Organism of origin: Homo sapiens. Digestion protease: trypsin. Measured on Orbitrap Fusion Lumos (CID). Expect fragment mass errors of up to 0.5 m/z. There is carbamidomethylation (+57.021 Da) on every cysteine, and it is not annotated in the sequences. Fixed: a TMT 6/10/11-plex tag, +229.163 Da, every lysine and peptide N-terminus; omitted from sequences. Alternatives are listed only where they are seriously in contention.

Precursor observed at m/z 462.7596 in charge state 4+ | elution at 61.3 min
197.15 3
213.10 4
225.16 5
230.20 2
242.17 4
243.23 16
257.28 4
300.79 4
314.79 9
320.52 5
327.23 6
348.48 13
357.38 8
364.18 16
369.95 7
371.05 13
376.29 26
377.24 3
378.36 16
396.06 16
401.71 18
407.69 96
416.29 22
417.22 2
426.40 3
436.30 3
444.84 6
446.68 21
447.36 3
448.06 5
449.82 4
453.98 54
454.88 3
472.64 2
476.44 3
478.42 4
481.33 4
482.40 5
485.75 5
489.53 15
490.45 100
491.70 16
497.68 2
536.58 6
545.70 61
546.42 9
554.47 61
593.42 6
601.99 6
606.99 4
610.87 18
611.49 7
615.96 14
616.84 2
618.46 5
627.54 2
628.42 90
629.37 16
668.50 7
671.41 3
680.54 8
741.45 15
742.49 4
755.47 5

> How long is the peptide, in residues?
Length: 11 residues.

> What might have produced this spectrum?
WPDLQSHHELK
Match confidence: confident, 99%

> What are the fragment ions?
* 314.79 = b3++
* 376.29 = y1+
* 377.24 = y1+ M+1
* 378.36 = y4++
* 407.69 = y8+++
* 416.29 = b1+
* 417.22 = b1+ M+1
* 453.98 = b9+++
* 489.53 = y2+
* 490.45 = y6++
* 554.47 = y7++
* 610.87 = y8++
* 615.96 = b8++
* 618.46 = y3+
* 628.42 = b3+
* 629.37 = b3+ M+1
* 668.50 = y9++
* 741.45 = b4+
* 742.49 = b4+ M+1
* 755.47 = y4+